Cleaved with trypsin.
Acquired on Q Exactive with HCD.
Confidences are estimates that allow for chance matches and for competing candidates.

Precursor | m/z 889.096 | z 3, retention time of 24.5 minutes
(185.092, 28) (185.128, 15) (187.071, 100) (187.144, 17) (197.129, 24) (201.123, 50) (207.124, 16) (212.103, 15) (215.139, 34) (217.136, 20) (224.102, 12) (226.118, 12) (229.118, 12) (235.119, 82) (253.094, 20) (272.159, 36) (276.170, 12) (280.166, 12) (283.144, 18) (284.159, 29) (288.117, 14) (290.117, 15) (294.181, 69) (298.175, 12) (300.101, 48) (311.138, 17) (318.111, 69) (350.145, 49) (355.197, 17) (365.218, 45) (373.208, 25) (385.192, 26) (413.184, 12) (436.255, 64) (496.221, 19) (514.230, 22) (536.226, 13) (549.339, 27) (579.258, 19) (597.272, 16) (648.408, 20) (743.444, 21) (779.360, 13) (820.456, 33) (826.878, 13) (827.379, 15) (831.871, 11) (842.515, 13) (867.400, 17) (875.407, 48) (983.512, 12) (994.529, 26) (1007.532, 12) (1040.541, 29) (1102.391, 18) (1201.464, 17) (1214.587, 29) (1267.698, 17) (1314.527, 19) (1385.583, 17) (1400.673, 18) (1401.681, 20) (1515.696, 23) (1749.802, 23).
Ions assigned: 294.181 y2 +FK, 365.218 y3 +A, 436.255 y4 +A, 549.339 y5 +I, 648.408 y6 +V, 820.456 y8 +GD, 983.512 y9 +Y, 1040.541 y10 +G, 1214.587 y11 +C[+71.0371], 1400.673 y12 +W, 1515.696 y13 +D, 826.878 y14 2+ +H, 1749.802 y15 +P, 875.407 y15 2+, 187.071 b2 +EG, 318.111 b3 +M, 276.170 y2-H2O, 300.101 b3-H2O, 413.184 b4-H2O, 514.230 b5-H2O, 290.117 a3, 185.128 AL internal, 187.144 LT-CO internal, 197.129 LT-H2O internal, 201.123 TV internal, 207.124 PH-CO internal, 215.139 LT internal, 235.119 PH internal, 253.094 HD internal, 272.159 TVA internal, 350.145 PHD internal, 373.208 TTVA internal, 536.226 PHDW internal, 827.379 y14 2+ 13C, 1401.681 y12 13C
Peptide matches:
1. EGMLTTVALPHDWC[+71.0371]GYGDVIAAFK (highly likely, 90%)
Monoisotopic mass: 2664.2716 Da
Share of listed intensity explained: 70%
Bond coverage: 15 of 23
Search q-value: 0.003
Residues whose order the peaks leave open: E1-G2, L4-L9, G17-D18, F23-K24